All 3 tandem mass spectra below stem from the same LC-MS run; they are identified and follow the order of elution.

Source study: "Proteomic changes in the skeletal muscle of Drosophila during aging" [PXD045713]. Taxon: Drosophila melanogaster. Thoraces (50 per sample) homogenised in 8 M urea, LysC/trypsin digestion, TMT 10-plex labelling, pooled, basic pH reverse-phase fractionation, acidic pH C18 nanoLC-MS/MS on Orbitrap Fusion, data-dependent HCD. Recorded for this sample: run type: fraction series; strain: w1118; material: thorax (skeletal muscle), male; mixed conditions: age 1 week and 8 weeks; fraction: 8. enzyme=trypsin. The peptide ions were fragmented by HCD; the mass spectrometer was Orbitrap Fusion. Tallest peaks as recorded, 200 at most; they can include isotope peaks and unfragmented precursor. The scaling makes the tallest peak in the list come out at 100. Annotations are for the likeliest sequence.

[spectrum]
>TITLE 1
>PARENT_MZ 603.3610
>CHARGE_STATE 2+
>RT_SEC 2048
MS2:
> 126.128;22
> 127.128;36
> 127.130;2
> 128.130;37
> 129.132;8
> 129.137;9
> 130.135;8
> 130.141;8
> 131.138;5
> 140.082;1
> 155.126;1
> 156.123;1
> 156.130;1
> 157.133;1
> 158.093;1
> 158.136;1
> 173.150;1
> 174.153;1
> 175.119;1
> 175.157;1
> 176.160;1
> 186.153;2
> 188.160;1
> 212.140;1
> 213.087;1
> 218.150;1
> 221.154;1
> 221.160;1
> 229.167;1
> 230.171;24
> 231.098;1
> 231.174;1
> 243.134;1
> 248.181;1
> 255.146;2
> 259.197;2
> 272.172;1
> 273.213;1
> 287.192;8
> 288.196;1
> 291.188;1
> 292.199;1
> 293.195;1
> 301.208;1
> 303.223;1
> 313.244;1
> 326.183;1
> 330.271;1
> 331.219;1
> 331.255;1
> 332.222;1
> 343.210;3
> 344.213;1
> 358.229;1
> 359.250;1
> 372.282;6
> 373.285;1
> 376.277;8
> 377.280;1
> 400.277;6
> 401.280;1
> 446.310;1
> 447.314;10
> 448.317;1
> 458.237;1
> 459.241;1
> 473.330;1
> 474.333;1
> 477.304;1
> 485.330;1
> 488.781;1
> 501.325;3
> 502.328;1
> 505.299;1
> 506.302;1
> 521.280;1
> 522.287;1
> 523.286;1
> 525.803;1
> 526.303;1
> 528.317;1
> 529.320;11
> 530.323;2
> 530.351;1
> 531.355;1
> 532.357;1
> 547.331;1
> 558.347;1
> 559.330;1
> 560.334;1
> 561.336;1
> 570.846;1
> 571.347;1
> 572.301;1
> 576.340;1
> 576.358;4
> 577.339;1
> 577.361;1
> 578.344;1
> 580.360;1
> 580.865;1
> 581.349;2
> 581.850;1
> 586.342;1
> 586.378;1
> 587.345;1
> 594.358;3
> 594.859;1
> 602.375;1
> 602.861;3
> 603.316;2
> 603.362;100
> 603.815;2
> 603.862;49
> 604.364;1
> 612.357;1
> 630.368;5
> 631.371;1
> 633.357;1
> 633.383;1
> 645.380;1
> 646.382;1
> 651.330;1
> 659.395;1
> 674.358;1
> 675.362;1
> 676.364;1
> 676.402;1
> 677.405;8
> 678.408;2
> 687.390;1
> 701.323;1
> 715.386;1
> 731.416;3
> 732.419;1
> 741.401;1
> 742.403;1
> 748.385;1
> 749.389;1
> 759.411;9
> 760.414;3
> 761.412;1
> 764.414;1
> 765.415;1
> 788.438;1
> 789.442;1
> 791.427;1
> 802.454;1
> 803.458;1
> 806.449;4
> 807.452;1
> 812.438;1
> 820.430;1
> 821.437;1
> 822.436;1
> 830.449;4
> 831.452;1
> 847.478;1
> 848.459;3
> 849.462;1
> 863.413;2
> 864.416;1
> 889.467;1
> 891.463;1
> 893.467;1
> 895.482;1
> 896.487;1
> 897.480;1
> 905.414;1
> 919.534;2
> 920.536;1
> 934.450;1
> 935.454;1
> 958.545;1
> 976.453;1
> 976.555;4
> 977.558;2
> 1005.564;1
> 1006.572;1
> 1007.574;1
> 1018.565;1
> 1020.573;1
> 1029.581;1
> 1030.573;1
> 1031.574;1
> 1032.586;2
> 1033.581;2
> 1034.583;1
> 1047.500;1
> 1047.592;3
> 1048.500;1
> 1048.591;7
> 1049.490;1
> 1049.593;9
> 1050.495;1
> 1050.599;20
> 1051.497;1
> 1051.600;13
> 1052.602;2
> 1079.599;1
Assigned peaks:
376.28 y1 +K(tmt)
447.31 y2 +A
576.36 y3 +E
677.41 y4 +T
806.45 y5 +E
919.53 y6 +L
287.19 b1 +(tmt)-G
400.28 b2 +L
529.32 b3 +E
630.37 b4 +T
759.41 b5 +E
830.45 b6 +A
359.25 y1-NH3
558.35 y3-H2O
559.33 y3-NH3
659.40 y4-H2O
788.44 y5-H2O
612.36 b4-H2O
741.40 b5-H2O
812.44 b6-H2O
259.20 a1
372.28 a2
501.33 a3
602.38 a4
731.42 a5
802.45 a6
594.36 p-H2O++
603.36 p++
213.09 internal ET-H2O
231.10 internal ET
243.13 internal LE
230.17 whole tag
126.13 tag reporter
127.13 tag reporter
127.13 tag reporter
128.13 tag reporter
129.13 tag reporter
129.14 tag reporter
130.14 tag reporter
130.14 tag reporter
131.14 tag reporter
231.17 whole tag M+1
288.20 b1 M+1
373.29 a2 M+1
377.28 y1 M+1
401.28 b2 M+1
448.32 y2 M+1
502.33 a3 M+1
530.32 b3 M+1
577.36 y3 M+1
594.86 p-H2O++ M+1
603.86 p++ M+1
604.36 p++ M+2
631.37 b4 M+1
678.41 y4 M+1
732.42 a5 M+1
742.40 b5-H2O M+1
760.41 b5 M+1
761.41 b5 M+2
789.44 y5-H2O M+1
803.46 a6 M+1
807.45 y5 M+1
831.45 b6 M+1
920.54 y6 M+1
Leading candidate: (tmt)-GLETEAK(tmt)
Confidence: 0.99
Monoisotopic mass: 1204.7069 Da; Precursor mass error: +0.5 ppm; Bond coverage: 6 of 6; Protein's organism: Drosophila melanogaster

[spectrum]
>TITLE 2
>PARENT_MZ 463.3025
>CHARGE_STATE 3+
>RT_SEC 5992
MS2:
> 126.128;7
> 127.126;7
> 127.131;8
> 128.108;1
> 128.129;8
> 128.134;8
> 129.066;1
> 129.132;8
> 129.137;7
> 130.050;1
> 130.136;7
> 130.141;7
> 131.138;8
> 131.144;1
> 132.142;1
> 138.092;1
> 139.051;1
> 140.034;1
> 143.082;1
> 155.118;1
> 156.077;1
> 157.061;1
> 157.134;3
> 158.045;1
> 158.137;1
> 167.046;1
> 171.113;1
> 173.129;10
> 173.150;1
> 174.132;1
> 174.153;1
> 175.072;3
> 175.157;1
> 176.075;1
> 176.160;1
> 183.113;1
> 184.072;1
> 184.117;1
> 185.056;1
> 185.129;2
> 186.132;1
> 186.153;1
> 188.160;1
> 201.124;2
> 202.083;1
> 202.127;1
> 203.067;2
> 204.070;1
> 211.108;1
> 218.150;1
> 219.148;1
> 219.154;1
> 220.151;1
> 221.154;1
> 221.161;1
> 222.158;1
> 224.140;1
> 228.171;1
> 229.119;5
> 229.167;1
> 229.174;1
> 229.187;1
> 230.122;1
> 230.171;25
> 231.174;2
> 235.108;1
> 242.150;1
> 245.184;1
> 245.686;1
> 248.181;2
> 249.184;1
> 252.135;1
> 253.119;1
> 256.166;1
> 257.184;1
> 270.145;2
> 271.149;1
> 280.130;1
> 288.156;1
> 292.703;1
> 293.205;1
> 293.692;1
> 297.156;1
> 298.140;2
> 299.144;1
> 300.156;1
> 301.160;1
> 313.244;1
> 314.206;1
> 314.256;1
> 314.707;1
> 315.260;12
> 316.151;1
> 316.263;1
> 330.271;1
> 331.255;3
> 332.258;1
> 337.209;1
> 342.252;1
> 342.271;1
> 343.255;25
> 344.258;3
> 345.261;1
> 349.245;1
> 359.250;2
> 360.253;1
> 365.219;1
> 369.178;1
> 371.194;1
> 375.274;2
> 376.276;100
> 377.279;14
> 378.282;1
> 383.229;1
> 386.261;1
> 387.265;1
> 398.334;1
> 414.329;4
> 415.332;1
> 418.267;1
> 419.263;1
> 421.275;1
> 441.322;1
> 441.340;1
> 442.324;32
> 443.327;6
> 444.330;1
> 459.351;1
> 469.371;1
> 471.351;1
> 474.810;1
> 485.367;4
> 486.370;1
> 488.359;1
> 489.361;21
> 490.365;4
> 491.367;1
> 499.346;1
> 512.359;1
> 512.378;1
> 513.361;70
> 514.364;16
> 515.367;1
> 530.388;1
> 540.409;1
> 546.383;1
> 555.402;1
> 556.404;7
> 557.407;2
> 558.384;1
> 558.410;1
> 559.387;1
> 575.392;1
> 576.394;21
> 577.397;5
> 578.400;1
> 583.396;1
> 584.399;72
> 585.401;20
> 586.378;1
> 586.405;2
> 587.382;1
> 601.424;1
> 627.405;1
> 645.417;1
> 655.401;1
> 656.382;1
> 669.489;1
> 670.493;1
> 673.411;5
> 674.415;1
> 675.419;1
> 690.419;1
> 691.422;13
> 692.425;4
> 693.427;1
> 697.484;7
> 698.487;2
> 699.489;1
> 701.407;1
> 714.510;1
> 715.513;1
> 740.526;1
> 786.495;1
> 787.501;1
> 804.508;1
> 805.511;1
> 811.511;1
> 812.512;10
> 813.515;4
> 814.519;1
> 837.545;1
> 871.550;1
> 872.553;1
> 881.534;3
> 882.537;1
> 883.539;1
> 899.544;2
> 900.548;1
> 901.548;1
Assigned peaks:
376.28 y1 +K(tmt)
489.36 y2 +I
245.18 y2++
576.39 y3 +S
691.42 y4 +D
804.51 y5 +L
343.26 b1 +(tmt)-I
442.32 b2 +V
513.36 b3 +A
584.40 b4 +A
697.48 b5 +L
812.51 b6 +D
899.54 b7 +S
359.25 y1-NH3
471.35 y2-H2O
558.38 y3-H2O
673.41 y4-H2O
337.21 y4-H2O++
786.50 y5-H2O
881.53 b7-H2O
315.26 a1
414.33 a2
485.37 a3
556.40 a4
669.49 a5
871.55 a7
143.08 internal AA
157.13 internal AL-CO
171.11 internal VA
173.13 internal SI-CO
175.07 internal DS-CO
183.11 internal SI-H2O
185.06 internal DS-H2O
185.13 internal AL
201.12 internal SI
203.07 internal DS
229.12 internal LD
242.15 internal VAA
256.17 internal AAL
298.14 internal LDS-H2O
300.16 internal ALD
316.15 internal LDS
371.19 internal AALD
230.17 whole tag
126.13 tag reporter
127.13 tag reporter
127.13 tag reporter
128.13 tag reporter
128.13 tag reporter
129.13 tag reporter
129.14 tag reporter
130.14 tag reporter
130.14 tag reporter
131.14 tag reporter
131.14 tag reporter
132.14 tag reporter M+1
158.14 internal AL-CO M+1
174.13 internal SI-CO M+1
176.08 internal DS-CO M+1
184.12 internal SI-H2O M+1
186.13 internal AL M+1
202.13 internal SI M+1
204.07 internal DS M+1
231.17 whole tag M+1
245.69 y2++ M+1
299.14 internal LDS-H2O M+1
301.16 internal ALD M+1
316.26 a1 M+1
344.26 b1 M+1
345.26 b1 M+2
360.25 y1-NH3 M+1
377.28 y1 M+1
378.28 y1 M+2
415.33 a2 M+1
443.33 b2 M+1
444.33 b2 M+2
486.37 a3 M+1
490.37 y2 M+1
491.37 y2 M+2
514.36 b3 M+1
515.37 b3 M+2
557.41 a4 M+1
558.41 a4 M+2
559.39 y3-H2O M+1
577.40 y3 M+1
578.40 y3 M+2
585.40 b4 M+1
586.41 b4 M+2
670.49 a5 M+1
674.42 y4-H2O M+1
675.42 y4-H2O M+2
692.43 y4 M+1
693.43 y4 M+2
698.49 b5 M+1
699.49 b5 M+2
787.50 y5-H2O M+1
805.51 y5 M+1
813.52 b6 M+1
814.52 b6 M+2
872.55 a7 M+1
882.54 b7-H2O M+1
883.54 b7-H2O M+2
900.55 b7 M+1
901.55 b7 M+2
Leading candidate: (tmt)-IVAALDSIK(tmt)
Confidence: 0.99
Monoisotopic mass: 1386.8852 Da; Precursor mass error: +0.3 ppm; Bond coverage: 8 of 8; Protein's organism: Drosophila melanogaster

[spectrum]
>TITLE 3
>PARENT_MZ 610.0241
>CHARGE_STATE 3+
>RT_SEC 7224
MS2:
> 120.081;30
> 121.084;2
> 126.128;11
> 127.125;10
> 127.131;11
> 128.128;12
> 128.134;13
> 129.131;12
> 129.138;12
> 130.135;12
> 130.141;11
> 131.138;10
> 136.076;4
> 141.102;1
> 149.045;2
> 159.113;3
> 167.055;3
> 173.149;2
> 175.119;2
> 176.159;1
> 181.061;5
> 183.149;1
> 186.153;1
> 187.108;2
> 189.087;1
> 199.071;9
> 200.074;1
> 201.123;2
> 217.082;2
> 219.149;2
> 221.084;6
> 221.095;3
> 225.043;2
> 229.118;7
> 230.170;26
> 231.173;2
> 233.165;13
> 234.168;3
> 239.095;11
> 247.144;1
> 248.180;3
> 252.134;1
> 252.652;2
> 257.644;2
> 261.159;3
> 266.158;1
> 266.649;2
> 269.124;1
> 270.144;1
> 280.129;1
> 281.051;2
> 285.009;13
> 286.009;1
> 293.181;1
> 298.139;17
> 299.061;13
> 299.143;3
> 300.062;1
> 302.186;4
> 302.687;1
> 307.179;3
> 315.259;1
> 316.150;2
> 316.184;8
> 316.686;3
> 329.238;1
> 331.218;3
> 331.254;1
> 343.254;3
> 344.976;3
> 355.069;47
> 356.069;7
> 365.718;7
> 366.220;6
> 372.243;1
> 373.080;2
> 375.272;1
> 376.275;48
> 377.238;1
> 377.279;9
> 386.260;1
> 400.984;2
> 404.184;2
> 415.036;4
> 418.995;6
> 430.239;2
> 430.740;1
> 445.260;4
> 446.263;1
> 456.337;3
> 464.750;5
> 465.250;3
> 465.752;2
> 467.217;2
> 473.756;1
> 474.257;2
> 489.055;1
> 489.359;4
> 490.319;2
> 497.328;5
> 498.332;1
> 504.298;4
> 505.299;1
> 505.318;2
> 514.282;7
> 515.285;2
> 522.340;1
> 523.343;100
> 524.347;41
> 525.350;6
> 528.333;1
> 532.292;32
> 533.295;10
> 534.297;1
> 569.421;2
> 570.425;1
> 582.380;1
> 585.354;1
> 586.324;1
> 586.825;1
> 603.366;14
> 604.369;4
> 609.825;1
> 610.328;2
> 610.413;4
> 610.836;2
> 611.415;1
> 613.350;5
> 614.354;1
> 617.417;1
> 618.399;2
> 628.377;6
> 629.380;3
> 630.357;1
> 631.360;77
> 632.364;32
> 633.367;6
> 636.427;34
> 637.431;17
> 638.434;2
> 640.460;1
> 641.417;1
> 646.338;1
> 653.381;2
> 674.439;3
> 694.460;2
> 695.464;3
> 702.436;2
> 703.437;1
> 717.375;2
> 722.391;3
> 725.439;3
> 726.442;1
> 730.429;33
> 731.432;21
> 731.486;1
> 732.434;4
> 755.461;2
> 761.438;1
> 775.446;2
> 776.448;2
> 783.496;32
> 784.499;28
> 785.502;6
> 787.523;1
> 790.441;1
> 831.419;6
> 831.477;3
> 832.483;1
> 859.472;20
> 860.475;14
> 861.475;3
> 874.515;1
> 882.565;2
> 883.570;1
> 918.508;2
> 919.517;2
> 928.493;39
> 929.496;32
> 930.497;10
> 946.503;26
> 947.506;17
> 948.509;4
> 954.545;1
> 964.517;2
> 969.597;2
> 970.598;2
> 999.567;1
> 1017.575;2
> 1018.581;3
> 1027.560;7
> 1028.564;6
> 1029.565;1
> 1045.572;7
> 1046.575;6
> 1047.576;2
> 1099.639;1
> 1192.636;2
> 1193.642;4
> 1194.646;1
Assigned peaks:
376.28 y1 +K(tmt)
523.34 y2 +F
636.43 y3 +I
783.50 y4 +F
882.57 y5 +V
969.60 y6 +S
331.22 b1 +(tmt)-T
445.26 b2 +N
532.29 b3 +S
631.36 b4 +V
730.43 b5 +V
859.47 b6 +E
946.50 b7 +S
1045.57 b8 +V
1192.64 b9 +F
514.28 b3-H2O
613.35 b4-H2O
928.49 b7-H2O
1027.56 b8-H2O
504.30 a3
603.37 a4
702.44 a5
831.48 a6
918.51 a7
1017.58 a8
159.11 internal SV-CO
187.11 internal SV
189.09 internal ES-CO
199.07 internal ES-H2O
201.12 internal VE-CO
217.08 internal ES
219.15 internal VF-CO
229.12 internal VE
233.17 internal FI-CO
247.14 internal VF
261.16 internal FI
298.14 internal VES-H2O
316.15 internal VES
120.08 imm(F)
230.17 whole tag
126.13 tag reporter
127.13 tag reporter
127.13 tag reporter
128.13 tag reporter
128.13 tag reporter
129.13 tag reporter
129.14 tag reporter
130.14 tag reporter
130.14 tag reporter
131.14 tag reporter
121.08 imm(F) M+1
200.07 internal ES-H2O M+1
231.17 whole tag M+1
234.17 internal FI-CO M+1
299.14 internal VES-H2O M+1
377.28 y1 M+1
446.26 b2 M+1
505.30 a3 M+1
515.29 b3-H2O M+1
524.35 y2 M+1
525.35 y2 M+2
533.30 b3 M+1
534.30 b3 M+2
604.37 a4 M+1
614.35 b4-H2O M+1
632.36 b4 M+1
633.37 b4 M+2
637.43 y3 M+1
638.43 y3 M+2
703.44 a5 M+1
731.43 b5 M+1
732.43 b5 M+2
784.50 y4 M+1
785.50 y4 M+2
832.48 a6 M+1
860.48 b6 M+1
861.48 b6 M+2
883.57 y5 M+1
919.52 a7 M+1
929.50 b7-H2O M+1
930.50 b7-H2O M+2
947.51 b7 M+1
948.51 b7 M+2
970.60 y6 M+1
1028.56 b8-H2O M+1
1029.57 b8-H2O M+2
1046.58 b8 M+1
1047.58 b8 M+2
Leading candidate: (tmt)-TNSVVESVFIFK(tmt)
Confidence: 0.99
Monoisotopic mass: 1827.0548 Da; Precursor mass error: -2.4 ppm; Bond coverage: 11 of 11; Protein's organism: Drosophila melanogaster